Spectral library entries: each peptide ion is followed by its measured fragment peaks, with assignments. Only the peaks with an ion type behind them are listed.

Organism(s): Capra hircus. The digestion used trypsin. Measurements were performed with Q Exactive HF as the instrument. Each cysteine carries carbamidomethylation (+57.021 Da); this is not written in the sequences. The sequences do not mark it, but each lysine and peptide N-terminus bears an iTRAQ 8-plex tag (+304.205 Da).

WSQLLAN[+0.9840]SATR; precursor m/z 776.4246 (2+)
101.0713 = 11 "imm. Q"
112.0869 = 6 "imm. R-NH3"
158.0928 = 11 "y1-NH3"
175.1191 = 42 "y1"
259.1414 = 14 "y2-NH3"
305.2105 = 13 "cleaved tag"
329.1833 = 11 "int. SQL"
347.2047 = 8 "y3"
434.2364 = 100 "y4"
463.2951 = 12 "a1"
491.2865 = 18 "b1"
549.2635 = 8 "y5"
620.3041 = 13 "y6"
706.3826 = 16 "b3"
733.3825 = 19 "y7"
819.4730 = 13 "b4"
846.4610 = 13 "y8"
974.5292 = 12 "y9"
1061.5586 = 53 "y10"
Estimated confidence: 0.99